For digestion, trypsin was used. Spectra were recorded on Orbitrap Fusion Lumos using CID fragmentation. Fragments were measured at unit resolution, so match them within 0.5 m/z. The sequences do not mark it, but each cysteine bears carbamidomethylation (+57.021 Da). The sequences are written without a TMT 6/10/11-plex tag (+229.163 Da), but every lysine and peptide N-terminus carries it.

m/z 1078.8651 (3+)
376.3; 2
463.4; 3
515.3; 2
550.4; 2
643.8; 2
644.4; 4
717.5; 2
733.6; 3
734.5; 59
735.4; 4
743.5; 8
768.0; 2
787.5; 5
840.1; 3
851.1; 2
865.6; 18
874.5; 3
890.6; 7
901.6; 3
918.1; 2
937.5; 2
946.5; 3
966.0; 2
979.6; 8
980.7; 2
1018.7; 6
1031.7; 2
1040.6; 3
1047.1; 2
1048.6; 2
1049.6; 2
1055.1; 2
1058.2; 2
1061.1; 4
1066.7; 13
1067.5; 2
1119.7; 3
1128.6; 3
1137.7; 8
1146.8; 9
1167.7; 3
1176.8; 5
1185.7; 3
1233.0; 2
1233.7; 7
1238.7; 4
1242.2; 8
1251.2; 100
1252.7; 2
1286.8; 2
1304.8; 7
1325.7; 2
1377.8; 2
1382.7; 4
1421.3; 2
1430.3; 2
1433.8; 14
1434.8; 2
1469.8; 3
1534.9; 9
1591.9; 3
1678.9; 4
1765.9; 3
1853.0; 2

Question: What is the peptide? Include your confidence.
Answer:
#1 ATIEVFQQSAETGSSSGSTASNMPSSSK	99%

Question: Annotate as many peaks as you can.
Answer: [(376.3, "y1"), (463.4, "y2"), (550.4, "y3"), (644.4, "b4"), (734.5, "y5"), (743.5, "b5"), (840.1, "b14^2"), (865.6, "y6"), (874.5, "b15-H2O^2"), (890.6, "b6"), (901.6, "y17^2"), (918.1, "b16-H2O^2"), (946.5, "b17-H2O^2"), (979.6, "y7"), (980.7, "y7 isotope"), (1018.7, "b7"), (1040.6, "b19-H2O^2"), (1066.7, "y8"), (1137.7, "y9"), (1146.8, "b8"), (1176.8, "b22-H2O^2"), (1185.7, "b22^2"), (1233.7, "b9"), (1238.7, "y10"), (1242.2, "b23-H2O^2"), (1251.2, "b23^2"), (1304.8, "b10"), (1325.7, "y11"), (1382.7, "y12"), (1421.3, "b27-H2O^2"), (1430.3, "b27^2"), (1433.8, "b11"), (1434.8, "b11 isotope"), (1469.8, "y13"), (1534.9, "b12"), (1591.9, "b13"), (1678.9, "b14"), (1765.9, "b15"), (1853.0, "b16")]

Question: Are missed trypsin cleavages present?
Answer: None.

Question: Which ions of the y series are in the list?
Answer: y1, y2, y3, y5, y6, y7, y8, y9, y10, y11, y12, y13 and y17.

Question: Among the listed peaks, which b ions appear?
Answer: b4, b5, b6, b7, b8, b9, b10, b11, b12, b13, b14, b15, b16, b22, b23 and b27.